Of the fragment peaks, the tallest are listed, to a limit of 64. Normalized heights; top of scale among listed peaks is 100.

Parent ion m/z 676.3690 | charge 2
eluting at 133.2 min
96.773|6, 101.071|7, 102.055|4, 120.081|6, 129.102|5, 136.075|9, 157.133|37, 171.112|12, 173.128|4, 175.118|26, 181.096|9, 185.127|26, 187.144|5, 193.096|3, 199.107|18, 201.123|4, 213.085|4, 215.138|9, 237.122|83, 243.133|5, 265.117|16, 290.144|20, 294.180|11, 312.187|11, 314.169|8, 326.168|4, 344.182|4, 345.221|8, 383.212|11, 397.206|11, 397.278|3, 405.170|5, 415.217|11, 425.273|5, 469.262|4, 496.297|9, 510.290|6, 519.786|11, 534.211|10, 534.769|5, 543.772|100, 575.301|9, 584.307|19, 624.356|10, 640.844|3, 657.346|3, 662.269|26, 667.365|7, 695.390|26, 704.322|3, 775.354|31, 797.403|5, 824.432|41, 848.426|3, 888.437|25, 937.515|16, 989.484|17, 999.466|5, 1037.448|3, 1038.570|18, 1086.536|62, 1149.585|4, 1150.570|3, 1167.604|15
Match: AIETLEAQLAHR
Assignment confidence: confident, 99%
Modifications: none; Elemental formula: C58H98N18O19; Share of listed intensity explained: 39%; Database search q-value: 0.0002
Interpreted peaks: 101.07: immonium Q; 102.06: immonium E; 157.13: a2+; 175.12: y1+; 185.13: b2+; 314.17: b3+; 326.17: internal IET-H2O; 344.18: internal IET; 383.21: y3+; 397.21: b4-H2O+; 415.22: b4+; 469.26: y8++; 496.30: y4+; 510.29: b5-H2O+; 519.79: y9++; 575.30: y10-H2O++; 584.31: y10++; 624.36: y5+; 640.84: y11++; 657.35: b6+; 667.37: precursor-H2O++; 695.39: y6+; 824.43: y7+; 937.52: y8+; 1038.57: y9+; 1149.59: y10-H2O+; 1150.57: y10-NH3+; 1167.60: y10+

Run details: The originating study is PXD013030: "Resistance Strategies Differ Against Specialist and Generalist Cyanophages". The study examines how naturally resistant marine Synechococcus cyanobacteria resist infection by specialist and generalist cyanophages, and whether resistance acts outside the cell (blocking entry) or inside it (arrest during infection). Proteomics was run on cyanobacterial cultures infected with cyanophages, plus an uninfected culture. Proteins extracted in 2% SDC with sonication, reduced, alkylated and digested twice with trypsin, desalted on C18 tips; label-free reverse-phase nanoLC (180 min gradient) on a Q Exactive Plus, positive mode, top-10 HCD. The protease here was trypsin. The fragments were produced by HCD.